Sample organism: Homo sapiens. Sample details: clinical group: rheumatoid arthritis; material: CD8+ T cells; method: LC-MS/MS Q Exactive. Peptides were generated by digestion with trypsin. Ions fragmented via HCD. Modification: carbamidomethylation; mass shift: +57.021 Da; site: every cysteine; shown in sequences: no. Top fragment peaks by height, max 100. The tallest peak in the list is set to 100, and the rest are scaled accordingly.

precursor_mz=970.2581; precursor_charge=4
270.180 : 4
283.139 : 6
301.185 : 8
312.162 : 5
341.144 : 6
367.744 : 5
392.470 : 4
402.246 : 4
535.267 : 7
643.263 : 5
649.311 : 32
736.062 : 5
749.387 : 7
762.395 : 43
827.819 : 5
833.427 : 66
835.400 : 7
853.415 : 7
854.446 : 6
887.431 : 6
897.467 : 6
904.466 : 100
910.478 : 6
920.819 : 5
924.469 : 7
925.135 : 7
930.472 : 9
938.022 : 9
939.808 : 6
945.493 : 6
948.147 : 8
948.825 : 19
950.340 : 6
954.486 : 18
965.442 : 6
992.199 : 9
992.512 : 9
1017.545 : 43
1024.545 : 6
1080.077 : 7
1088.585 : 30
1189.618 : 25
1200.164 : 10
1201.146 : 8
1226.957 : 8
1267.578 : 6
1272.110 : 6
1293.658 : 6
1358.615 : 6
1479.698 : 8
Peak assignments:
- y4, 535.267
- y5, 649.311
- y6, 762.395
- y7, 833.427
- y8, 904.466
- y9, 1017.545
- y10, 1088.585
- y11, 1189.618
- b17^2, 938.022
- b22^2, 1200.164
- b25^3, 930.472
- y8-17, 887.431
- y23-18^2, 1293.658
- internal PGQ, 283.139
Possible peptides: {"TVSDSIKKLITSMRDKAPGQLECETAIAALNSCLR isolated at M+1": "90%"}
PTMs: only the fixed ones | Molecular formula: C162H282N48O55S3 | Monoisotopic mass: 3875.9907 Da | Share of listed intensity explained: 61% | Backbone bonds with an ion: 10 of 34 | Observed mass: 3877.003 Da (M+1 peak) | Residues whose order the peaks leave open: T1-A17, P18-E22, C23-E24, S32-R35